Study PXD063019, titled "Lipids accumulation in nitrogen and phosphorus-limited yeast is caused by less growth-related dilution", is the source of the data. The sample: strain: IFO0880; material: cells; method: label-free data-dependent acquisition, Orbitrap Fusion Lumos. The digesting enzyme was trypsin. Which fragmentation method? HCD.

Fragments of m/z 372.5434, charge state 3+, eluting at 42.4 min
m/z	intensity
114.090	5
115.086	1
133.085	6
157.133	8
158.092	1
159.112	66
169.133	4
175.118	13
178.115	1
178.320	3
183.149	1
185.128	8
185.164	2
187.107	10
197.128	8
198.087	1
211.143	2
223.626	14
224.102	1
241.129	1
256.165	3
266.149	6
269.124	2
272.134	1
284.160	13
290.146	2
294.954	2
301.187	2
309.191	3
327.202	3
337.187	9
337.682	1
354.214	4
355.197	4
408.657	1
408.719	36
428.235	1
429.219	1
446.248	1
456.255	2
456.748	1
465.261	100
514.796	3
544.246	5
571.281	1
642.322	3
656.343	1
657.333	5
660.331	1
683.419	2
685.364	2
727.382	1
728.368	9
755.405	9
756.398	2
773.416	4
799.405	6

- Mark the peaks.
  y8++	465.261
a2	159.112
y7++	408.719
y3++	223.626
y1	175.118
b2	187.107
y6-NH3	728.368
int(LA-CO)	157.133
int(LA)	185.128
y7-NH3	799.405
y4-NH3	544.246
y5-NH3	657.333
int(LAA)	256.165
y9++	514.796
y8-H2O++	456.255
y2	290.146
y3	446.248
y2-H2O	272.134
y8-NH3++	456.748
y6-H2O	727.382
y3-NH3	429.219
y5++	337.682
y3-H2O	428.235
y1-NH3	158.092
y5-H2O	656.343

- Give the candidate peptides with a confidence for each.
  1. SVLAALDRDR, 0.99

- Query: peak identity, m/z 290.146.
  The signal at m/z 290.146 is annotated y2: the last 2 residues (DR), charge 1+.

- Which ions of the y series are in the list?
  y1, y2, y3, y5, y7, y8 and y9.

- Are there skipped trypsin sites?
  Cleavage was missed after R8, for a total of 1.